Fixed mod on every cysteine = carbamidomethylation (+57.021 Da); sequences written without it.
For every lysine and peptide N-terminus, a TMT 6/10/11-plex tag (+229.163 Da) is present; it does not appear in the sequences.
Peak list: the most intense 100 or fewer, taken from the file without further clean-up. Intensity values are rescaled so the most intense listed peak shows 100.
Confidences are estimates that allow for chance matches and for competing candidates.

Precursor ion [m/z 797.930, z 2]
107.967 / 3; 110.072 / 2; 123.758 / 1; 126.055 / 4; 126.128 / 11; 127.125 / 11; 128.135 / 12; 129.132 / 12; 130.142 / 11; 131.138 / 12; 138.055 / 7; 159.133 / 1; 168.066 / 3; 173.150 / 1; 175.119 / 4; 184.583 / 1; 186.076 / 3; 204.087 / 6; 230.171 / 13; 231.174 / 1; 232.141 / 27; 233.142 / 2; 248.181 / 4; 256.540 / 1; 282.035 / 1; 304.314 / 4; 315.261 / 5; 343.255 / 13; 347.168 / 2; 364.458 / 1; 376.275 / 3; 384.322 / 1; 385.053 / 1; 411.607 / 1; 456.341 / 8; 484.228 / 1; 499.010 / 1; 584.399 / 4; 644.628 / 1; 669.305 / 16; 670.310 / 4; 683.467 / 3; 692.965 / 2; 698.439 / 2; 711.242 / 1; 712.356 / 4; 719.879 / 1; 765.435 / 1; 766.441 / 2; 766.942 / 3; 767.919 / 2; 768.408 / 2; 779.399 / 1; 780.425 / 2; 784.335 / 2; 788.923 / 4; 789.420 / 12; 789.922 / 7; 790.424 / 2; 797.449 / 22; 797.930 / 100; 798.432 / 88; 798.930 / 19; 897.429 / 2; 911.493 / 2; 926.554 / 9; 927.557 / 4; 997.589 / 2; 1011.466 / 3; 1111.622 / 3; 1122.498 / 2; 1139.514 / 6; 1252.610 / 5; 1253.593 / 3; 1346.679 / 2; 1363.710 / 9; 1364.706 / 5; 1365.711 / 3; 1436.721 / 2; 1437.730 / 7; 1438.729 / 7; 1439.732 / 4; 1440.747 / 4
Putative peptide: LIQNLDANHDGR, 0.99
Chemical formula: C64[13C]4H112N21[15N]O22
Matched intensity: 79%
Bonds covered: 11 of 11
Organism: Rattus norvegicus
Neutral mass: 1593.845 Da
Stretches of unproven order: none
Marked peaks: 797.930 [p^2]; 798.432 [p^2 13C]; 232.141 [y2]; 798.930 [p^2 13C2]; 669.305 [y6]; 230.171 [intact tag]; 343.255 [b1]; 789.420 [p-NH3^2]; 129.132 [tag reporter]; 131.138 [tag reporter]; 128.135 [tag reporter]; 130.142 [tag reporter]; 127.125 [tag reporter]; 126.128 [tag reporter]; 926.554 [b6]; 1363.710 [b10]; 456.341 [b2]; 789.922 [p-NH3^2 13C]; 1139.514 [y10]; 315.261 [a1]; 1252.610 [y11]; 1364.706 [b10 13C]; 670.310 [y6 13C]; 584.399 [b3]; 788.923 [p-H2O^2]; 927.557 [b6 13C]; 175.119 [y1]; 1011.466 [y9]; 1111.622 [b8]; 1365.711 [b10 13C2]; 698.439 [b4]; 110.072 [H immonium]; 1122.498 [y10-NH3]; 997.589 [b7]; 233.142 [y2 13C]; 897.429 [y8]; 347.168 [y3]; 1346.679 [b10-NH3]; 790.424 [p-NH3^2 13C2]; 784.335 [y7]; 231.174 [intact tag 13C]; 484.228 [y4]

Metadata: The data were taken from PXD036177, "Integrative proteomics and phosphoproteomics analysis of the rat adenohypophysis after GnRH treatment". The origin of the sample is Rattus norvegicus. Experimental condition: material: adenohypophysis; multiplexed conditions: negative control and GnRH (gonadorelin) treated. The digesting enzyme was trypsin. The instrument was Q Exactive HF, and the fragmentation method was HCD.